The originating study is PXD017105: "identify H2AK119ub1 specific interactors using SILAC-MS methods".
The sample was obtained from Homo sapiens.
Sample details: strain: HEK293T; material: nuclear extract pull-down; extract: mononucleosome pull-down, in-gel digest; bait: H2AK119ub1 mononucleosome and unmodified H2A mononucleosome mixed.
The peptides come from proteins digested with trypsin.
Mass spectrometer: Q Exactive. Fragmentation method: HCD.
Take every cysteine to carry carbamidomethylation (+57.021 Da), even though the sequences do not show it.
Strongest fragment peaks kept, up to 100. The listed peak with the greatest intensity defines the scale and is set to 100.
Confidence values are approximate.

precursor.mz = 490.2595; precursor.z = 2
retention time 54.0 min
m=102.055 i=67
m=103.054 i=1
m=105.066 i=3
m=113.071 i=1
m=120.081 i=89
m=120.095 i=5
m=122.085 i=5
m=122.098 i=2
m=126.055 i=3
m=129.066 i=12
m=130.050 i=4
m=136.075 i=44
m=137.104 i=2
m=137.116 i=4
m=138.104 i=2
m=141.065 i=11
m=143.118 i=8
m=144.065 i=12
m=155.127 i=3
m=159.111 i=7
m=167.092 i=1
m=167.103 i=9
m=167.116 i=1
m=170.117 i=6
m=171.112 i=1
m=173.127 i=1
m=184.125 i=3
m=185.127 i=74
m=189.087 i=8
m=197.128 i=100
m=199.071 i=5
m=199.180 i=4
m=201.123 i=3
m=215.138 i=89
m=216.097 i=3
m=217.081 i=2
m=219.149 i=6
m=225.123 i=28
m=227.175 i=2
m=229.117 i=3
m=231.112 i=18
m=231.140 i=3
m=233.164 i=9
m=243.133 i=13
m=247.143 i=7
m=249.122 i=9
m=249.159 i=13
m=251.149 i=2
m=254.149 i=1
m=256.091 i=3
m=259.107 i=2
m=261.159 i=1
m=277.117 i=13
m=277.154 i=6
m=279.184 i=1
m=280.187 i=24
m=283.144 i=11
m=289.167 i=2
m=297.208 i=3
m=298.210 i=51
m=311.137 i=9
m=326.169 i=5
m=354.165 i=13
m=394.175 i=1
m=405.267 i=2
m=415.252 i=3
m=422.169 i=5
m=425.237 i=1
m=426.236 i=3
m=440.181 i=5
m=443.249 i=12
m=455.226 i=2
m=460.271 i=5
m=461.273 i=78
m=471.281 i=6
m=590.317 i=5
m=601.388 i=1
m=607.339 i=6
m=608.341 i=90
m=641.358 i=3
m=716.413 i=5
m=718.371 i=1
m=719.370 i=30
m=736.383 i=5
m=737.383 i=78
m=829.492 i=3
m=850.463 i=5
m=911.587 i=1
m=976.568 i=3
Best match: ELEFYLR[Label:13C(6)15N(4)] (prob. 0.99)
Modifications: a heavy SILAC label on R7 | Chemical formula: C40[13C]6H68N6[15N]4O13 | Cleavages seen: 6 of 6 | Protein match: Small ribosomal subunit protein eS8 (RPS8, P62241) | Location: 194-200 | Observed mass: 978.504 Da
Peak labels:
185.127  y1
298.210  y2
461.273  y3
608.341  y4
737.383  y5
850.463  y6
243.133  b2
167.116  y1-H2O
719.370  y5-H2O
225.123  b2-H2O
354.165  b3-H2O
102.055  a1
215.138  a2
249.122  internal EF-CO
249.159  internal YL-CO
259.107  internal EF-H2O
277.117  internal EF
277.154  internal YL
283.144  internal FY-CO
311.137  internal FY
422.169  internal EFY-H2O
440.181  internal EFY
120.081  immonium F
136.075  immonium Y